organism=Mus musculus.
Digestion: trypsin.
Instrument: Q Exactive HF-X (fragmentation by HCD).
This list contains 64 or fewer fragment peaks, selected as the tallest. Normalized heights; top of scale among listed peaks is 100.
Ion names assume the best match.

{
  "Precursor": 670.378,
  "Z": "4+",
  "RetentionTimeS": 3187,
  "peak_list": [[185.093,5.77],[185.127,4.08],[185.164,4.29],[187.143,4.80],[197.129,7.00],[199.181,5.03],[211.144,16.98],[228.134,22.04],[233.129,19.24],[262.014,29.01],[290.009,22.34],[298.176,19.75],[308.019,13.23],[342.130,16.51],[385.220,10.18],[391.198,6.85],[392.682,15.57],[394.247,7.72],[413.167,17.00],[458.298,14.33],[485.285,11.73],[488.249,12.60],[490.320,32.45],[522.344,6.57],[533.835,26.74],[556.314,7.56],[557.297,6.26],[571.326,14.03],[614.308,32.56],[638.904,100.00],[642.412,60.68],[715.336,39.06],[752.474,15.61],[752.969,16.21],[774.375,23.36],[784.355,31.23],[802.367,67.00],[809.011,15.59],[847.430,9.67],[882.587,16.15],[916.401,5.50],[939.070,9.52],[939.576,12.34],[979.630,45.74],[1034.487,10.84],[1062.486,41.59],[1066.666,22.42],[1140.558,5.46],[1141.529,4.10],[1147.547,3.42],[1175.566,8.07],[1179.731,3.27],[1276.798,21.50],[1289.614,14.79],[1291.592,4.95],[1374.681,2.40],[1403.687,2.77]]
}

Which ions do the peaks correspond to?
  638.904 y12++
  802.367 b7
  979.630 y9
  1062.486 b9
  715.336 b6
  490.320 y9++
  784.355 b7-H2O
  533.835 y10++
  774.375 a7
  1066.666 y10
  228.134 int LN
  1276.798 y12
  298.176 int PIS
  211.144 int LP
  882.587 y8
  752.474 y14++
  809.011 y15++
  392.682 b7-H2O++
  1289.614 b11
  458.298 y4
  488.249 int PYLN
  939.576 y17++ M+1
  1034.487 a9
  385.220 b3
  939.070 y17++
  1175.566 b10
  394.247 int PPAK
  391.198 int YLN
  522.344 int PPAKK
  185.093 int SP

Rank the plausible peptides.
RLDSENSPYLNLPISPPAKKPLTK [0.99]